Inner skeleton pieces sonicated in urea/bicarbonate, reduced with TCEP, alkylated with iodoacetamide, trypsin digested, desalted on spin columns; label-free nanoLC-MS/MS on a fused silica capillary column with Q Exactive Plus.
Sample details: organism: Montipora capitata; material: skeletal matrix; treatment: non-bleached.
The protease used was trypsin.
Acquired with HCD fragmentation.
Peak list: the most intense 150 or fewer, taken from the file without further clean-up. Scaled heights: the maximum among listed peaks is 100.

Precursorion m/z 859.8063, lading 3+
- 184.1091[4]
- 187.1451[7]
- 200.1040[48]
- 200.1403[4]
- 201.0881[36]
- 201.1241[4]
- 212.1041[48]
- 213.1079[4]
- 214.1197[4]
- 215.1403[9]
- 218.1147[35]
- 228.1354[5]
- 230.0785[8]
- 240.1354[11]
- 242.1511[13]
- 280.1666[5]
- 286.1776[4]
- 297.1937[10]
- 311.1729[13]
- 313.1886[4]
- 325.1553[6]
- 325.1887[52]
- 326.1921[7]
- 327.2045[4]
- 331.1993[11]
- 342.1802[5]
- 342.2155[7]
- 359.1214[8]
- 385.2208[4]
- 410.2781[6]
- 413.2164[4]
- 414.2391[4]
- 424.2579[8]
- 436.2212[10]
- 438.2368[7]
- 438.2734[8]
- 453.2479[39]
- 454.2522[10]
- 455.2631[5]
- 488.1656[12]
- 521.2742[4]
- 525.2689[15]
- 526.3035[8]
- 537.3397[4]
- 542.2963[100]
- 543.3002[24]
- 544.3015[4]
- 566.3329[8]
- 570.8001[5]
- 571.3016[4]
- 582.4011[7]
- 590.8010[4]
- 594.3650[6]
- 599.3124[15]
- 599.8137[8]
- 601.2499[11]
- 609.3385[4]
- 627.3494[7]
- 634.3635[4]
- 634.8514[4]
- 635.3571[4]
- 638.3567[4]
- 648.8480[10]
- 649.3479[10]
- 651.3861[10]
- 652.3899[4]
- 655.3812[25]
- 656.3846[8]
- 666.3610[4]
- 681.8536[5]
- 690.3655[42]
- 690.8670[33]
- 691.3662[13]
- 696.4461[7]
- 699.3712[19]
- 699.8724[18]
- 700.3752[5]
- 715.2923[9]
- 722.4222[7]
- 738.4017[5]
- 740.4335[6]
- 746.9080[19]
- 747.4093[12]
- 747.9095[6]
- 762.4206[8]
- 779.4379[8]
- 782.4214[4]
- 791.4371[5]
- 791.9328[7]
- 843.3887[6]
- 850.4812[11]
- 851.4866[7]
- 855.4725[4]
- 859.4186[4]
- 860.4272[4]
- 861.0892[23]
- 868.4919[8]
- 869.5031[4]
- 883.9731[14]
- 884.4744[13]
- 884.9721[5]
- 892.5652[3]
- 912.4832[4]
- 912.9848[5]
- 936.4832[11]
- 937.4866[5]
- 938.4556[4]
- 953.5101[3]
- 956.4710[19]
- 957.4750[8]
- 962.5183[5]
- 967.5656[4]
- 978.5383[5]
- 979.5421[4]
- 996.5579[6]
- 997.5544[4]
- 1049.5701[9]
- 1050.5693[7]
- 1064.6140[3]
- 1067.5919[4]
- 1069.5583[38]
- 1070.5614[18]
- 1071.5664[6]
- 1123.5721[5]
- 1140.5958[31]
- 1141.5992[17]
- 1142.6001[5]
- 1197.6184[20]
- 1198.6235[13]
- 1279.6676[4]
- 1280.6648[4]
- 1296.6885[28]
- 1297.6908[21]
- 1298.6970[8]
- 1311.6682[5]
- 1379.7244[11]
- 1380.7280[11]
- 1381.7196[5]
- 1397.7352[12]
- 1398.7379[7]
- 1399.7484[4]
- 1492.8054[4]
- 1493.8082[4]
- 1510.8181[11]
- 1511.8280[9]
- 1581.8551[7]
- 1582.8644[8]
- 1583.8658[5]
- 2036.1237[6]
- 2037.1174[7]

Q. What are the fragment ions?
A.
542.30  y5
325.19  int(LPN)
212.10  int(PN)
200.10  y2-H2O
690.37  b13-H2O++
453.25  int(PNIQ)
1069.56  b9
201.09  y2-NH3
218.11  y2
690.87  b13-H2O++ 13C
1296.69  b12
655.38  y6
543.30  y5 13C
1297.69  b12 13C
699.37  b13++
746.91  b14-H2O++
956.47  b8
1070.56  b9 13C
699.87  b13++ 13C
525.27  y5-NH3
883.97  b17++
691.37  b13-H2O++ 13C2
242.15  int(IQ)
884.47  b17++ 13C
488.17  b4
1397.74  b13
747.41  b14-H2O++ 13C
331.20  y3
1510.82  b14
1380.73  b13-H2O 13C
1379.72  b13-H2O
601.25  b5
648.85  b12++
649.35  b12++ 13C
454.25  int(PNIQ) 13C
215.14  int(IT)
715.29  b6
1511.83  b14 13C
230.08  b2
1298.70  b12 13C2
424.26  int(VLPN)
957.48  b8 13C
438.27  int(LPNI)
359.12  b3
868.49  y9
1582.86  b15 13C
656.38  y6 13C
187.15  int(IT-CO)
1398.74  b13 13C
326.19  int(LPN) 13C
1581.86  b15
791.93  b15++ 13C
2037.12  b20 13C
996.56  y10
1071.57  b9 13C2
2036.12  b20
747.91  b14-H2O++ 13C2
740.43  y22+++
843.39  b7
228.14  int(LN)
700.38  b13++ 13C2
912.98  b18++ 13C
342.18  int(QGGV)
1381.72  b13-H2O 13C2
884.97  b17++ 13C2
1583.87  b15 13C2
791.44  b15++
214.12  int(GGV)
544.30  y5 13C2
1280.66  b12-NH3 13C
938.46  b8-H2O
184.11  int(PN-CO)
327.20  int(GGVL)
912.48  b18++
1279.67  b12-NH3
997.55  y10 13C
782.42  b15-H2O++
414.24  int(TIAQ)
286.18  int(TIA)
1493.81  b14-H2O 13C
213.11  int(PN) 13C
1492.81  b14-H2O
313.19  y3-H2O
1399.75  b13 13C2
869.50  y9 13C
200.14  int(LN-CO)
638.36  y6-NH3
1067.59  y11
953.51  b19-NH3++

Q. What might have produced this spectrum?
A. NDEELNKLLGGITIAQGGVLPNIQA
ID confidence: 99%